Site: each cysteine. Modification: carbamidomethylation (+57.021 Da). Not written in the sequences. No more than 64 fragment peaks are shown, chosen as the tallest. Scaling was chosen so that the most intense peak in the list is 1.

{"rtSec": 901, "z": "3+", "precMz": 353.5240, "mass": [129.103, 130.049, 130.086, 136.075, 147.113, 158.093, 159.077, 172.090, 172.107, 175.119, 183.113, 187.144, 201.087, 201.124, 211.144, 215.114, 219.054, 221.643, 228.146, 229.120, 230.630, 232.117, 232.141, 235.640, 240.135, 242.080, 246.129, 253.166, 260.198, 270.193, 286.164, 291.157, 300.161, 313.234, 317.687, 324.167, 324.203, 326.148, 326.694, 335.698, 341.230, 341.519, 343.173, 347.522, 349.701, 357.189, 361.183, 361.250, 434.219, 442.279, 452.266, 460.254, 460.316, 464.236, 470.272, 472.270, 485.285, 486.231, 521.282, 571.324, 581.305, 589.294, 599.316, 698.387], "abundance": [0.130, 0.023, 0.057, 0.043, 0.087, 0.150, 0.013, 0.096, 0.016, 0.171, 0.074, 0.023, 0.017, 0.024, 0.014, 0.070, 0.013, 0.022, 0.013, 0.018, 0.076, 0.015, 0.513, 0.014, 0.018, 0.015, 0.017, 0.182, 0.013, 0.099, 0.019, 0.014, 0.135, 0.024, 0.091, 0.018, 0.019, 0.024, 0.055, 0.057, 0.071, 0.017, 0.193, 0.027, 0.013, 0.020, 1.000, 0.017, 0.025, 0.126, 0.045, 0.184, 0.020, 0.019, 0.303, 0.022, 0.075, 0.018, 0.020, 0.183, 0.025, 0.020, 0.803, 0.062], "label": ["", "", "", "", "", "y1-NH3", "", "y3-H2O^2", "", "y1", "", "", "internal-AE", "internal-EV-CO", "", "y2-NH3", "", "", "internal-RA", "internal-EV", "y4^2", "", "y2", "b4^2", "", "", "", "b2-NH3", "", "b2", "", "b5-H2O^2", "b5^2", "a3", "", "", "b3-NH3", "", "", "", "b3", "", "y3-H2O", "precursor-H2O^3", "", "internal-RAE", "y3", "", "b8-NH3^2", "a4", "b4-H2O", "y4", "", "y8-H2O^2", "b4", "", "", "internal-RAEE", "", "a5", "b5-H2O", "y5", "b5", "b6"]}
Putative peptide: LRAEEVEGR - near certain, 99%
Protein match: Small ribosomal subunit protein eS1 (rps3a, Q54ZW5)
Residues: 85-93
Taxon: Dictyostelium discoideum
Residues the ladder does not order: L1-R2

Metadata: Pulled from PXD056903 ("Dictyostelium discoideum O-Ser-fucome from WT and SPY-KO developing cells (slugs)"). Species: Dictyostelium discoideum. O-fucosylated proteins of Dictyostelium discoideum slugs were captured by immunoprecipitation with anti-O-Ser-fucose antibodies. Wild-type AX3 was compared with a spy knockout lacking the O-fucosyltransferase, using three biological replicates with three technical replicates each. Anti-FOS antibody bead immunoprecipitation from CHAPS lysate, elution with methylfucoside in urea, reduction, alkylation, LysC/trypsin digestion, C18 cleanup; nanoLC 75 min gradient, Q Exactive Plus, stepped HCD, top 20. Sample details: strain: AX3; genotype: wild type; treatment: immunoprecipitation with anti-O-Ser-fucose antibody; extract: anti-FOS immunoprecipitate. Digestion was done with trypsin. MS2 spectra: HCD, acquired on Q Exactive Plus.